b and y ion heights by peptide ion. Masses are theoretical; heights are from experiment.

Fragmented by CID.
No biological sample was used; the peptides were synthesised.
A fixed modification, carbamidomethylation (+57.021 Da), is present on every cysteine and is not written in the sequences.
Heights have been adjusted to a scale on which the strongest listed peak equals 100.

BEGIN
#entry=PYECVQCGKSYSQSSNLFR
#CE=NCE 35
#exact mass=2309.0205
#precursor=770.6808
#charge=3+
Product m/z;Height;ion
261.123;12;b2
275.161;1;y4^2
322.187;5;y2
362.193;2;y6^2
390.166;19;b3
426.222;2;y7^2
435.271;8;y3
549.314;8;y4
550.197;11;b4
551.270;8;y9^2
561.739;4;b9^2
605.255;14;b10^2
636.346;18;y5
649.265;18;b5
658.833;3;y11^2
687.344;18;y12^2
723.378;36;y6
730.303;13;b12^2
777.324;6;b6
794.332;7;b13^2
831.389;16;y14^2
837.848;4;b14^2
851.437;23;y7
880.923;19;y15^2
881.364;25;b15^2
937.354;9;b7
938.385;34;b16^2
938.469;34;y8
960.938;53;y16^2
994.376;7;b8
1025.459;100;y17^2
1068.462;2;b18^2
1101.532;11;y9
1122.471;7;b9
1188.564;17;y10
1209.503;2;b10
1316.659;3;y11
1372.566;2;b11
1373.681;4;y12
1459.598;2;b12
1533.711;1;y13
1875.764;1;b16
END

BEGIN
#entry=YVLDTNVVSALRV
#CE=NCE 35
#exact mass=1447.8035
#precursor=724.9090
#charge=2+
Product m/z;Height;ion
263.139;16;b2
274.187;21;y2
322.708;1;y6^2
372.242;1;y7^2
376.223;6;b3
387.271;11;y3
429.264;1;y8^2
458.309;19;y4
491.250;9;b4
537.301;1;y10^2
545.341;73;y5
592.298;8;b5
593.843;14;y11^2
643.377;4;y12^2
644.409;68;y6
666.370;100;b12^2
706.341;9;b6
743.477;15;y7
805.409;28;b7
857.520;21;y8
904.477;30;b8
958.568;23;y9
991.509;8;b9
1062.547;7;b10
1073.595;35;y10
1175.631;22;b11
1186.679;59;y11
1285.747;1;y12
1331.732;1;b12
END

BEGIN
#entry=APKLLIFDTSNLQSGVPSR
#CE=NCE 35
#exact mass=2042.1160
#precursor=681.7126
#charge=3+
Product m/z;Height;ion
258.150;1;y5^2
262.151;1;y2
262.184;1;b5^2
297.192;1;b3
301.666;1;y6^2
359.204;90;y3
365.696;4;y7^2
392.260;1;b7^2
410.276;2;b4
422.238;2;y8^2
449.773;1;b8^2
458.272;9;y4
479.259;2;y9^2
500.297;1;b9^2
515.294;33;y5
522.775;1;y10^2
523.360;8;b5
543.813;3;b10^2
573.299;7;y11^2
600.835;7;b11^2
602.326;57;y6
630.813;3;y12^2
636.444;24;b6
657.377;33;b12^2
704.347;8;y13^2
721.406;28;b13^2
730.384;43;y7
760.889;4;y14^2
764.922;18;b14^2
783.513;10;b7
793.433;9;b15^2
817.431;2;y15^2
842.967;100;b16^2
843.468;100;y8
873.973;1;y16^2
891.493;2;b17^2
898.540;8;b8
935.009;3;b18^2
957.511;5;y9
986.547;1;y18^2
999.587;3;b9
1044.543;2;y10
1086.619;3;b10
1145.591;2;y11
1200.662;3;b11
1260.618;1;y12
1313.746;3;b12
1441.805;1;b13
END